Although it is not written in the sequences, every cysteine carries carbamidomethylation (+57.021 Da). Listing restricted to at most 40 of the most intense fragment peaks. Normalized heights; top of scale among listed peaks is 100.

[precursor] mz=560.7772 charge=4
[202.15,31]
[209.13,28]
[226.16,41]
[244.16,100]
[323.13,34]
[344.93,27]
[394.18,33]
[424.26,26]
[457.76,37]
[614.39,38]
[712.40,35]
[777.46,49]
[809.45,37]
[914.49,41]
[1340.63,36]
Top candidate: TADNKFEEEYVHYIEKPK
Probability correct: 0.60
Alternatives: anything else (0.40)
Precursor neutral mass: 2239.080 Da
Marked peaks: 244.16 y2, 457.76 y7++, 614.39 y5, 777.46 y6

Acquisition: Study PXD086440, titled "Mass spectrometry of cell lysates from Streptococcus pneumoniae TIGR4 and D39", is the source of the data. Organisms in this study: Streptococcus pneumoniae TIGR4 and Streptococcus pneumoniae D39. Sample details: strain: TIGR4; genotype: wild type; material: cell lysate; extract: size-exclusion fractions 4-5, >10 kDa, SDS-PAGE band. Protein digestion was performed with trypsin. Data acquired on Q Exactive HF.